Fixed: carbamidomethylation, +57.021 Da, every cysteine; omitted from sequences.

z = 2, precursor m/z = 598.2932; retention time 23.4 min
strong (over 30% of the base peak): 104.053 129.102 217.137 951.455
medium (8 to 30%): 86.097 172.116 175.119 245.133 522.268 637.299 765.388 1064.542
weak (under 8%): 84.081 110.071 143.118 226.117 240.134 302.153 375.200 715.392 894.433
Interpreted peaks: imm. K-NH3 at 84.081, imm. L/I at 86.097, imm. M at 104.053, y1 at 175.119, a2 at 217.137, b2 at 245.133, b3 at 302.153, y3 at 375.200, y4 at 522.268, y5 at 637.299, y6 at 765.388, y7 at 894.433, y8 at 951.455, y9 at 1064.542
Proposed sequence: MLGEKDFAER
Assignment confidence: near certain, 99%
Other contenders: none in contention
PTMs: none
Backbone bonds with an ion: 8 of 9
From protein: Glutamate--tRNA ligase (gltX, A0A4Y4B246)
Protein positions: 344-353
Order not fixed by the main ion series: A8-E9

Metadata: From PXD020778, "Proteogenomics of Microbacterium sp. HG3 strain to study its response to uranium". The sample was obtained from Microbacterium sp. Conditions of this sample: strain: HG3. Proteins were proteolysed with trypsin. These spectra were measured on Q Exactive HF.